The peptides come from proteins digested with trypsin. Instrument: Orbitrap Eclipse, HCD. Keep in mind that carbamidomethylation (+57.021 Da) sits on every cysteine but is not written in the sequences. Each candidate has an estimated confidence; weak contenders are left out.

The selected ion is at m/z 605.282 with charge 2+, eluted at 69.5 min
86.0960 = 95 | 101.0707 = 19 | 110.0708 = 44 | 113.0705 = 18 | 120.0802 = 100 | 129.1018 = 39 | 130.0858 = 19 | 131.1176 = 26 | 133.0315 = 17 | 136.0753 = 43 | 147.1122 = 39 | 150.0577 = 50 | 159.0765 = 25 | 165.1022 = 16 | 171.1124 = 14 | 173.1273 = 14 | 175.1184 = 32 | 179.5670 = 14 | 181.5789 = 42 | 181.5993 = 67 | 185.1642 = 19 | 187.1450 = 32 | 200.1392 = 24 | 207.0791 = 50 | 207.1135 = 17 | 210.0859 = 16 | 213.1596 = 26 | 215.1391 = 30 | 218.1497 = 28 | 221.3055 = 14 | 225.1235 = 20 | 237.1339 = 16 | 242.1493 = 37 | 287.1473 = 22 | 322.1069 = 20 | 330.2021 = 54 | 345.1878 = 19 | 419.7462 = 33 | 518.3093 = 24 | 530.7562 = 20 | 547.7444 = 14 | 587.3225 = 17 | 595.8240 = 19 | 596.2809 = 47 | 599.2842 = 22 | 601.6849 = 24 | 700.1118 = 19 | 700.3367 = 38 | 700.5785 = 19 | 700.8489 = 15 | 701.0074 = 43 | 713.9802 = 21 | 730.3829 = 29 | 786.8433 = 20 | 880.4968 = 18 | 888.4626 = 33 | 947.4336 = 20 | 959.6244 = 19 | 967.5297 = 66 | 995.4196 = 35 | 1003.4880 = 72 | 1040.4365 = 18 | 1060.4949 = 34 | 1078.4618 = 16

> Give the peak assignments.
imm F: 120.0802
imm L/I: 86.0960
b9+: 1003.4880
y2+: 207.0791
y1+: 150.0577
precursor-H2O++: 596.2809
y9+: 995.4196
b10+: 1060.4949
b8+: 888.4626
a2+: 187.1450
b2+: 215.1391
b6+: 730.3829
b4+: 518.3093
b10++: 530.7562
y3+: 322.1069
y10-H2O+: 1078.4618

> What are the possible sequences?
ITFRPDSADGM (prob. 99%)

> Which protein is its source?
Basement membrane-specific heparan sulfate proteoglycan core protein (HSPG2, P98160), residues 3690 to 3700.

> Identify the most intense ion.
The peak at m/z 120.0802 comes from imm F, that is, the immonium ion of phenylalanine.

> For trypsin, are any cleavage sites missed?
The peptide contains none.

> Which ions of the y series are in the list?
y1, y2, y3 and y9.